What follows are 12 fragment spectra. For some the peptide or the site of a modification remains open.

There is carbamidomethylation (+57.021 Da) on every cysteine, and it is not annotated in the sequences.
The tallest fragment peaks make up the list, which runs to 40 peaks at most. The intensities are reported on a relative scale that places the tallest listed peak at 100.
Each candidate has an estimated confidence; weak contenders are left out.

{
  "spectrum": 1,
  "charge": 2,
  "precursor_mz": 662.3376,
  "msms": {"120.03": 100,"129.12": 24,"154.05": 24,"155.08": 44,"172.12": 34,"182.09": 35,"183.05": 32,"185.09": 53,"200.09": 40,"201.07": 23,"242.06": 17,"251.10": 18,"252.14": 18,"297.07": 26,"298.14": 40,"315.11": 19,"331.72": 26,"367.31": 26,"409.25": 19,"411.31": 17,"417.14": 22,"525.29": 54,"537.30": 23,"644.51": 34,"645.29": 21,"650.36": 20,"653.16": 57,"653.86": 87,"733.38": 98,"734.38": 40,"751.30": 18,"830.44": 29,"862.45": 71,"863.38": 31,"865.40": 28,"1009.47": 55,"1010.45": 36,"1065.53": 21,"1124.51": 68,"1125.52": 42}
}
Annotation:
y1 +R[Label:13C(6)15N(4)]	185.09
y2 +L	298.14
y3 +I	411.31
y4 +N	525.29
y5++ +H	331.72
y6 +A	733.38
y6++	367.31
y7 +E	862.45
y8 +F	1009.47
y9 +D	1124.51
b2 +QA	200.09
b3 +D	315.11
b2-H2O	182.09
b3-H2O	297.07
a2	172.12
prec-H2O++	653.16
Imm-F	120.03
y6 isotope	734.38
y7 isotope	863.38
y8 isotope	1010.45
y9 isotope	1125.52
First choice: QADFEAHNILR[Label:13C(6)15N(4)] (prob. 99%)
Modified residues: a heavy SILAC label on R11 | Chemical formula: C51[13C]6H88N14[15N]4O18 | Precursor error: -0.0 ppm | Source protein: GMP synthase [glutamine-hydrolyzing] (GMPS, P49915) | Measured neutral mass: 1322.661 Da

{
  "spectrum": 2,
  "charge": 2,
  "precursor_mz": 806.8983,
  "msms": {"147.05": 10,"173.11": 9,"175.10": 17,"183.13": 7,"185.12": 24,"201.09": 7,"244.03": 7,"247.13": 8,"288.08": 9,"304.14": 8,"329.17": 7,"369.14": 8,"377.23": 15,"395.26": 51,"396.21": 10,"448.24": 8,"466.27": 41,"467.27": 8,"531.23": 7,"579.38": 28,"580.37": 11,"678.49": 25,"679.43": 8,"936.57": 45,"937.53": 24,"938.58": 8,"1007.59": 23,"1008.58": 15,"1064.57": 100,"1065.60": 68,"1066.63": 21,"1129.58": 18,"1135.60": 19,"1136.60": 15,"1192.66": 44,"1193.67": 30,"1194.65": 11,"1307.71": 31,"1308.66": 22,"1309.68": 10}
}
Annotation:
y1 +R[Label:13C(6)15N(4)]	185.12
y3 +PL	395.26
y4 +A	466.27
y5 +L	579.38
y6 +V	678.49
y8 +EE	936.57
y9 +A	1007.59
y10 +G	1064.57
y11 +A	1135.60
y12 +G	1192.66
y13 +D	1307.71
b2 +SS	175.10
y3-H2O	377.23
y4-H2O	448.24
b3-H2O	288.08
b6-H2O	531.23
b12-H2O	1129.58
a2	147.05
y3 isotope	396.21
y4 isotope	467.27
y5 isotope	580.37
y6 isotope	679.43
y8 isotope	937.53
y9 isotope	1008.58
y10 isotope	1065.60
y11 isotope	1136.60
y12 isotope	1193.67
y13 isotope	1308.66
First choice: SSMDGAGAEEVLAPLR[Label:13C(6)15N(4)] (prob. 99%)
Modified residues: a heavy SILAC label on R16 | Chemical formula: C60[13C]6H111N15[15N]4O25S | Precursor error: +1.2 ppm | Source protein: Glycine--tRNA ligase (GARS1, P41250) | Measured neutral mass: 1611.782 Da

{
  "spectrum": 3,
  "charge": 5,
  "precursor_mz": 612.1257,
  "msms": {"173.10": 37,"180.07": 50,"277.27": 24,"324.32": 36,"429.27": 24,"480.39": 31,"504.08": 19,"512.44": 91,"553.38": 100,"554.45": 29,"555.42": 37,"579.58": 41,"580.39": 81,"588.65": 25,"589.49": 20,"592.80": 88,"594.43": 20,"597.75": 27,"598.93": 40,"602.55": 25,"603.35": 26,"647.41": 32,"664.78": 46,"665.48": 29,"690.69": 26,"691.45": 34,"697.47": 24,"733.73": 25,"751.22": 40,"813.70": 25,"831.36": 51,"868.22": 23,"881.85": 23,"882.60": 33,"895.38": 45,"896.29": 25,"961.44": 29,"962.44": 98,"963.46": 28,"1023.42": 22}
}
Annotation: no assignments
First choice: unknown
Measured neutral mass: 3055.592 Da

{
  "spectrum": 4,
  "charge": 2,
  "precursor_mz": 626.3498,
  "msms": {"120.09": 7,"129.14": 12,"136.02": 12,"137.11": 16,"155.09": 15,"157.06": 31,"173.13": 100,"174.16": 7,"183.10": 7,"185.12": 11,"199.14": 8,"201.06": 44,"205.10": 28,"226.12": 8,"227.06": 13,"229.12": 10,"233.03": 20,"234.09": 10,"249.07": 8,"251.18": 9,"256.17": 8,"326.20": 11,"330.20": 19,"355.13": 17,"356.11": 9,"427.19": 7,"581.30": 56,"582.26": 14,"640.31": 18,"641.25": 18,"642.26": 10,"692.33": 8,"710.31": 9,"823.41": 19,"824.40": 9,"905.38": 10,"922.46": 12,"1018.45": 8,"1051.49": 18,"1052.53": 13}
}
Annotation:
y1 +K[Label:13C(6)15N(2)]	155.09
y2 +T	256.17
y3 +V	355.13
y5 +PE	581.30
y6 +E	710.31
y7 +L	823.41
y8 +V	922.46
y9 +E	1051.49
b2 +TV	201.06
b3 +E	330.20
y1-H2O	137.11
y6-H2O	692.33
b2-H2O	183.10
a2	173.13
y5 isotope	582.26
y7 isotope	824.40
y9 isotope	1052.53
First choice: TVEVLEPEVTK[Label:13C(6)15N(2)] (prob. 99%)
Modified residues: a heavy SILAC label on K11 | Chemical formula: C49[13C]6H94N10[15N]2O20 | Precursor error: +0.1 ppm | Measured neutral mass: 1250.685 Da

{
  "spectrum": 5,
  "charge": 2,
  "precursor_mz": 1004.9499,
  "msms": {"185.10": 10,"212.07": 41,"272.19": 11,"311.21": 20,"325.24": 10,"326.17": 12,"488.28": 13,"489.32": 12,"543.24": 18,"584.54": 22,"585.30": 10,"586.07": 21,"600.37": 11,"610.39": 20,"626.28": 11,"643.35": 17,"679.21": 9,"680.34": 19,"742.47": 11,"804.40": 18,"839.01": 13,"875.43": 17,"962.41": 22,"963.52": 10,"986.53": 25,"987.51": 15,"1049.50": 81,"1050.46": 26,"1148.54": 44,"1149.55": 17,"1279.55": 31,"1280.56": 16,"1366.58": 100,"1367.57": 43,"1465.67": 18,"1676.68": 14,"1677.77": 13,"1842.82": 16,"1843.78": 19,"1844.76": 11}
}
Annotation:
y1 +R[Label:13C(6)15N(4)]	185.10
y2 +S	272.19
y5 +PSS	543.24
y8 +SSS	804.40
y9 +A	875.43
y10 +S	962.41
y11 +S	1049.50
y12 +V	1148.54
y13 +M	1279.55
y14 +S	1366.58
y15 +V	1465.67
y17 +PN	1676.68
y17++	839.01
b6	643.35
b6-NH3	626.28
y10 isotope	963.52
y11 isotope	1050.46
y12 isotope	1149.55
y13 isotope	1280.56
y14 isotope	1367.57
y17 isotope	1677.77
First choice: SMNPNVSMVSSASSSPSSSR[Label:13C(6)15N(4)] (prob. 99%)
Modified residues: a heavy SILAC label on R20 | Chemical formula: C71[13C]6H131N21[15N]4O33S2 | Precursor error: -0.6 ppm | Source protein: DNA-binding protein SATB2 (SATB2, Q9UPW6) | Measured neutral mass: 2007.885 Da

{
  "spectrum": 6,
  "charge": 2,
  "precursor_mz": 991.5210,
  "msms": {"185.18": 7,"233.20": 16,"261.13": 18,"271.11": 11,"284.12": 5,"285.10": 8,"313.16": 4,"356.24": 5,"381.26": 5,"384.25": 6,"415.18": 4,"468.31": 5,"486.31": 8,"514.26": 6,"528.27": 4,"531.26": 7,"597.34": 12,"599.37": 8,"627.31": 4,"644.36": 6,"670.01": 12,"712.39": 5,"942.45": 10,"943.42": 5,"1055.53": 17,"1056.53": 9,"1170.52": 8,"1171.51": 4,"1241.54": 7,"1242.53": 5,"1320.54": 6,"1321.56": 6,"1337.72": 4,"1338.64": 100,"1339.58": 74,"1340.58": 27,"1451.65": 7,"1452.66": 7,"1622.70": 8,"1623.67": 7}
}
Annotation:
y1 +R[Label:13C(6)15N(4)]	185.18
y3 +FK[Label:13C(6)15N(2)]	468.31
y4 +E	597.34
y5 +D	712.39
y7 +TE	942.45
y8 +I	1055.53
y8++	528.27
y9 +D	1170.52
y10 +A	1241.54
y11 +P	1338.64
y11++	670.01
y12 +L	1451.65
y14 +GN	1622.70
b2 +LF	261.13
b5 +VGN	531.26
b6 +L	644.36
y11-H2O	1320.54
y11-NH3	1321.56
b5-NH3	514.26
b6-NH3	627.31
a2	233.20
y7 isotope	943.42
y8 isotope	1056.53
y9 isotope	1171.51
y10 isotope	1242.53
y11 isotope	1339.58
y12 isotope	1452.66
y14 isotope	1623.67
First choice: LFVGNLPADITEDEFK[Label:13C(6)15N(2)]R[Label:13C(6)15N(4)] (prob. 99%)
Modified residues: a heavy SILAC label on K16 and a heavy SILAC label on R17 | Chemical formula: C77[13C]12H138N16[15N]6O28 | Precursor error: -0.1 ppm | Source protein: Splicing factor, proline- and glutamine-rich (SFPQ, P23246) | Measured neutral mass: 1981.027 Da

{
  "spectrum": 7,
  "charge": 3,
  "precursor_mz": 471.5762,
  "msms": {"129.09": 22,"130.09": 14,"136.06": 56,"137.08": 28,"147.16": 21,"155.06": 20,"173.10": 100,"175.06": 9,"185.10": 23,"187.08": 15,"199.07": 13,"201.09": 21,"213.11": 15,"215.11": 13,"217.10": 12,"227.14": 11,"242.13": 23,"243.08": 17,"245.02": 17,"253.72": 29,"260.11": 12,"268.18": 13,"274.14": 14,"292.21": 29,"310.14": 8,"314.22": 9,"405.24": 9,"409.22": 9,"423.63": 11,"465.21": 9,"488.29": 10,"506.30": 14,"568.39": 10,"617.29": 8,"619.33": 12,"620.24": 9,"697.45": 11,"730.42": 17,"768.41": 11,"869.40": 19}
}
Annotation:
y1 +K[Label:13C(6)15N(2)]	155.06
y2 +H	292.21
y3 +I	405.24
y4 +Y	568.39
y5 +E	697.45
y6 +A	768.41
y7 +T	869.40
b2 +SL	201.09
b8++	423.63
y2-H2O	274.14
b6-H2O++	314.22
a2	173.10
Imm-Y	136.06
First choice: SLEDVTAEYIHK[Label:13C(6)15N(2)] (prob. 99%)
Modified residues: a heavy SILAC label on K12 | Chemical formula: C56[13C]6H97N13[15N]2O22 | Precursor error: -0.5 ppm | Source protein: Ankycorbin (RAI14, Q9P0K7) | Measured neutral mass: 1411.707 Da

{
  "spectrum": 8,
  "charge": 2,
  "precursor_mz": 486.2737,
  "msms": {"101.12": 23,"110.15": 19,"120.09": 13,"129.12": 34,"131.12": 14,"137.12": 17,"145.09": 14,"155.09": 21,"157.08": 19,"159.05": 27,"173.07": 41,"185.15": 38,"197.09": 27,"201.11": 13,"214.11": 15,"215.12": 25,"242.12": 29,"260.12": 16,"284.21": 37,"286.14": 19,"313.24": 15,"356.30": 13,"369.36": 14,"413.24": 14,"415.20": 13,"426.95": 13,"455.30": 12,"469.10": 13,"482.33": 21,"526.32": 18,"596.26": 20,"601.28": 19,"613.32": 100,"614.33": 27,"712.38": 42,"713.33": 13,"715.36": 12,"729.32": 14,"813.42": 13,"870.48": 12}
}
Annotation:
y1 +R[Label:13C(6)15N(4)]	185.15
y2 +V	284.21
y3 +E	413.24
y4 +L	526.32
y5 +S	613.32
y6 +V	712.38
y7 +T	813.42
y8 +G	870.48
b2 +TG	159.05
b3 +T	260.12
b3-H2O	242.12
a2	131.12
y5 isotope	614.33
y6 isotope	713.33
First choice: TGTVSLEVR[Label:13C(6)15N(4)] (prob. 99%)
Modified residues: a heavy SILAC label on R9 | Chemical formula: C34[13C]6H72N8[15N]4O15 | Precursor error: +0.6 ppm | Source protein: Fatty acid synthase (FASN, P49327) | Measured neutral mass: 970.533 Da

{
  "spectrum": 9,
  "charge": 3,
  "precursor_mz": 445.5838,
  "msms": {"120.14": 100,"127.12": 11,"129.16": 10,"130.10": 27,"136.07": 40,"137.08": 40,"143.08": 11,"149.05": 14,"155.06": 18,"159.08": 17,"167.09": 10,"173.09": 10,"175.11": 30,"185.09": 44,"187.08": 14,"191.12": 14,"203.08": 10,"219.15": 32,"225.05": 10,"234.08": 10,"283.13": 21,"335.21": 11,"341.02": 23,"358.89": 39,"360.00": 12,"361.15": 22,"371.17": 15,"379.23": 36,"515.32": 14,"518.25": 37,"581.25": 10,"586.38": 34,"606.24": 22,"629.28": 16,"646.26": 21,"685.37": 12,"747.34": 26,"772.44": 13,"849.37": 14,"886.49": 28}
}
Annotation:
y1 +R[Label:13C(6)15N(4)]	185.09
y3 +PP	379.23
y4 +K[Label:13C(6)15N(2)]	515.32
y5 +A	586.38
y6 +V	685.37
y7 +S	772.44
y8 +N	886.49
b2 +MA	203.08
y1-H2O	167.09
y3-H2O	361.15
b10-H2O++	518.25
a2	175.11
Imm-F	120.14
First choice: MAFVNSVAK[Label:13C(6)15N(2)]PPR[Label:13C(6)15N(4)] (prob. 99%)
Modified residues: a heavy SILAC label on K9 and a heavy SILAC label on R12 | Chemical formula: C47[13C]12H97N11[15N]6O15S | Precursor error: +0.0 ppm | Source protein: Elongin-A (ELOA, Q14241) | Measured neutral mass: 1333.730 Da

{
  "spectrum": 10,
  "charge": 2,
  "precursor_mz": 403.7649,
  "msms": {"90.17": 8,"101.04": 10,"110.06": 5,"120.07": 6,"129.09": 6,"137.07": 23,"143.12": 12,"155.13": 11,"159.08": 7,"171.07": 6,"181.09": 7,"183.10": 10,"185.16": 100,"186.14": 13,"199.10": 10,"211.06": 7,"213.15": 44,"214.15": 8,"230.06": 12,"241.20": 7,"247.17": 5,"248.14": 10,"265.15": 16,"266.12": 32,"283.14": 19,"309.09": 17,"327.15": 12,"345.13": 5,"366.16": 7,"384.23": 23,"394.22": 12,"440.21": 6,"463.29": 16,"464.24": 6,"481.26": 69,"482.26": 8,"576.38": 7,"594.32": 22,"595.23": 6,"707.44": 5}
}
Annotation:
y1 +K[Label:13C(6)15N(2)]	155.13
y2 +Q	283.14
y3 +T	384.23
y4 +P	481.26
y4++	241.20
y5 +L	594.32
y6 +L	707.44
b2 +VL	213.15
y1-H2O	137.07
y2-H2O	265.15
y2-NH3	266.12
y3-H2O	366.16
y4-H2O	463.29
y5-H2O	576.38
a2	185.16
y4 isotope	482.26
y5 isotope	595.23
First choice: VLLPTQK[Label:13C(6)15N(2)] (prob. 99%)
Modified residues: a heavy SILAC label on K7 | Chemical formula: C31[13C]6H67N7[15N]2O10 | Precursor error: -0.1 ppm | Source protein: Protein LTV1 homolog (LTV1, Q96GA3) | Measured neutral mass: 805.515 Da

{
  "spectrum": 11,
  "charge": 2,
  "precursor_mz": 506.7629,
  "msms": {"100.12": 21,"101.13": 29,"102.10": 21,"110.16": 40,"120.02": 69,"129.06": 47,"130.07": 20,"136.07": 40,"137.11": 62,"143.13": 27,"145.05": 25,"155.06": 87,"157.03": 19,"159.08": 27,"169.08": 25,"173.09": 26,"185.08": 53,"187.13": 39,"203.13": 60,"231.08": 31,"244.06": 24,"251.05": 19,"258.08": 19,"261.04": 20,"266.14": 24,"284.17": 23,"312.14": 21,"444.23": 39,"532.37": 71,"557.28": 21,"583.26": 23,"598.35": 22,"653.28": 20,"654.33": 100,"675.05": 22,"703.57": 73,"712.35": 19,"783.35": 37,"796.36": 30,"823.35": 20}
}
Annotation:
y1 +K[Label:13C(6)15N(2)]	155.06
y4 +WLE	583.26
y5 +E	712.35
b2 +AT	173.09
y1-H2O	137.11
y2-H2O	266.14
y6-NH3	823.35
b5-H2O	598.35
a2	145.05
y2 or b3-NH3	284.17
Imm-W	159.08
First choice: ATQEWLEK[Label:13C(6)15N(2)] (prob. 99%)
Modified residues: a heavy SILAC label on K8 | Chemical formula: C39[13C]6H69N9[15N]2O15 | Precursor error: -0.4 ppm | Source protein: Nuclear mitotic apparatus protein 1 (NUMA1, Q14980) | Measured neutral mass: 1011.511 Da

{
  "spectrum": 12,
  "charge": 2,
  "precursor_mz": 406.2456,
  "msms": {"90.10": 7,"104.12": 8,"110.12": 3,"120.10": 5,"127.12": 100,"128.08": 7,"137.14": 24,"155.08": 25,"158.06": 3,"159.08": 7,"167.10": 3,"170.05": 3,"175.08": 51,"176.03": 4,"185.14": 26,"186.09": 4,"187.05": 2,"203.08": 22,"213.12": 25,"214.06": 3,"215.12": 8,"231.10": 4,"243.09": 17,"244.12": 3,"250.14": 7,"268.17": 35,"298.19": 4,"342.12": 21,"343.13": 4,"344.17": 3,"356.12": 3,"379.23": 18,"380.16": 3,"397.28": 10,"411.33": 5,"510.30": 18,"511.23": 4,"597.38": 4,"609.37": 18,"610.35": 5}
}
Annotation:
y1 +K[Label:13C(6)15N(2)]	155.08
y2 +L	268.17
y4 +LE	510.30
y5 +V	609.37
b2 +AM	203.08
y1-H2O	137.14
y2-H2O	250.14
y3-H2O	379.23
b2-H2O	185.14
a2	175.08
Imm-M	104.12
y4 isotope	511.23
y5 isotope	610.35
First choice: AMVLELK[Label:13C(6)15N(2)] (prob. 99%)
Modified residues: a heavy SILAC label on K7 | Chemical formula: C30[13C]6H66N6[15N]2O10S | Precursor error: +0.2 ppm | Source protein: NEDD8 ultimate buster 1 (NUB1, Q9Y5A7) | Measured neutral mass: 810.477 Da

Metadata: In terms of species, the sample is from Homo sapiens. Spectra from Orbitrap Fusion. Fragments were measured at unit resolution, so match them within 0.5 m/z.